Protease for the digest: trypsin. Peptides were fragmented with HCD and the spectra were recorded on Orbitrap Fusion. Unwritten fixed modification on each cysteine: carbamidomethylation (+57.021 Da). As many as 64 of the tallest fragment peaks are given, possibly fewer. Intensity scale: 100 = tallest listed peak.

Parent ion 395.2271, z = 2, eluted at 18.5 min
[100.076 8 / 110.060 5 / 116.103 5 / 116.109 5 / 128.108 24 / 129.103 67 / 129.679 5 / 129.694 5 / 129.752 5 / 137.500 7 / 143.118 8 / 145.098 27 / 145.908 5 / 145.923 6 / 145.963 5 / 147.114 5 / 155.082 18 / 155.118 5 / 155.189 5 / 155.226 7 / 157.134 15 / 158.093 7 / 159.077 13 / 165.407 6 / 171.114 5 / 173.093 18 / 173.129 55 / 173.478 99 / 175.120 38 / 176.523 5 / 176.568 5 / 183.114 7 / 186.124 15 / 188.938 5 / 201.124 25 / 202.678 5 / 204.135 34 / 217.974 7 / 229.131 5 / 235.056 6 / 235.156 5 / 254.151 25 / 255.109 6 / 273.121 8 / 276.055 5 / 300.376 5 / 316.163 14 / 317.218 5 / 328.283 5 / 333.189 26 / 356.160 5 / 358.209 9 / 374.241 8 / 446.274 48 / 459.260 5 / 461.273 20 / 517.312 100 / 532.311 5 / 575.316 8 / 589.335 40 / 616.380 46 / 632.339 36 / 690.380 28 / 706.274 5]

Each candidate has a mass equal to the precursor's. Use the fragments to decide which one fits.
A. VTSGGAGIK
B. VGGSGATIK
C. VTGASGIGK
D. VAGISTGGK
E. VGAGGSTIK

Answer: C

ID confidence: 99%
What each peak is: y1 +K 147.114; y2 +G 204.135; y3 +I 317.218; y4 +G 374.241; y5 +S 461.273; y6 +A 532.311; y7 +G 589.335; y8 +T 690.380; b2 +VT 201.124; y1-H2O 129.103; y2-H2O 186.124; b2-H2O 183.114; a2 173.129; int(GASG) 273.121